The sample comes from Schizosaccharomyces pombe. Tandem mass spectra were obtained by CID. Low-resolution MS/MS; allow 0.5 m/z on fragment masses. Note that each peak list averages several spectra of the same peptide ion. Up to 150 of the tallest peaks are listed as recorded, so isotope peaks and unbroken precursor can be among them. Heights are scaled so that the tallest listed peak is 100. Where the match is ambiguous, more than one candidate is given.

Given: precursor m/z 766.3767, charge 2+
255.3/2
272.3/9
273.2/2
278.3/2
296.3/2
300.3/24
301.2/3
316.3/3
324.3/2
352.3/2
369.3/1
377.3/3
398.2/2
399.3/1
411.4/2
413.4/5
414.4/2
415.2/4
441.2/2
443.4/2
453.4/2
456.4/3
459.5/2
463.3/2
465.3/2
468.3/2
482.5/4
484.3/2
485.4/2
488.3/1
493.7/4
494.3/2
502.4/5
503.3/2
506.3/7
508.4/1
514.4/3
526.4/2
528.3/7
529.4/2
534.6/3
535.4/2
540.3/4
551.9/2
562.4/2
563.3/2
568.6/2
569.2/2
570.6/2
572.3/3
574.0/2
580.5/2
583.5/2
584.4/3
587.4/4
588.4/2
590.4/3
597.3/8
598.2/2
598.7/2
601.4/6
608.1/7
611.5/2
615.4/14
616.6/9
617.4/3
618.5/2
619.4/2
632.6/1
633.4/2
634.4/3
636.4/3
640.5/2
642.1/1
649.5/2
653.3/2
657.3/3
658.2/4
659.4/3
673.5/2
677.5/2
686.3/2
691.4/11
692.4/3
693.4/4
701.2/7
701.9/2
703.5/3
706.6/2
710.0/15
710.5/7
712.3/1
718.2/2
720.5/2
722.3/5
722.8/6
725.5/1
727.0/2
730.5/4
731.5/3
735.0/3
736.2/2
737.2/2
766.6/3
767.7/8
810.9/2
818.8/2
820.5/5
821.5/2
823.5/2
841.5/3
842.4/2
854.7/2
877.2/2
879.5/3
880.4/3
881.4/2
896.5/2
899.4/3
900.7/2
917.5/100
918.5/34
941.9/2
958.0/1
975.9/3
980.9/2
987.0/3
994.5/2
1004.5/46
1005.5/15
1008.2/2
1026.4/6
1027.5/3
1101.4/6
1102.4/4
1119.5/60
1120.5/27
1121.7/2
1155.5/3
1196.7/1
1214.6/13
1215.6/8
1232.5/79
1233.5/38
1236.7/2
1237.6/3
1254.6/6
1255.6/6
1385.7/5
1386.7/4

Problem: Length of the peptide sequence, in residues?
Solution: Peptide length = 13 residues.

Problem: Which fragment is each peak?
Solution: 278.3 [y(2)], 377.3 [y(3)], 506.3 [y(4)], 634.4 [y(5)], 691.4 [y(6)], 820.5 [y(7)], 917.5 [y(8)], 1004.5 [y(9)], 1119.5 [y(10)], 1232.5 [y(11)], 710.0 [y(12)^2], 300.3 [b(2)], 413.4 [b(3)], 528.3 [b(4)], 615.4 [b(5)], 841.5 [b(7)], 1155.5 [b(10)], 1254.6 [b(11)], 1385.7 [b(12)], 1214.6 [y(11)-H2O], 597.3 [b(5)-H2O], 1236.7 [b(11)-H2O], 1237.6 [b(11)-NH3], 272.3 [a(2)], 587.4 [a(5)], 414.4 [b(3)+i], 529.4 [b(4)+i], 598.2 [b(5)-H2O+i], 692.4 [y(6)+i], 821.5 [y(7)+i], 842.4 [b(7)+i], 918.5 [y(8)+i], 1005.5 [y(9)+i], 1120.5 [y(10)+i], 1233.5 [y(11)+i], 1255.6 [b(11)+i], 1386.7 [b(12)+i]

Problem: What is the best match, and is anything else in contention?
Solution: IWLDSPEGQEVMK, 99%

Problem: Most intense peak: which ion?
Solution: The peak at m/z 917.5 is the ion y(8), which here means the last 8 residues (PEGQEVMK), charge 1+.

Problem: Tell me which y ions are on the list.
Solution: y2, y3, y4, y5, y6, y7, y8, y9, y10, y11 and y12.

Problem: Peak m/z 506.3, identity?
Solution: The ion y(4) gives the peak at m/z 506.3; it corresponds to the last 4 residues (EVMK), charge 1+.

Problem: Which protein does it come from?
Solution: 3-hydroxy-3-methylglutaryl-coenzyme A reductase (hmg1, Q10283), residues 760 to 772.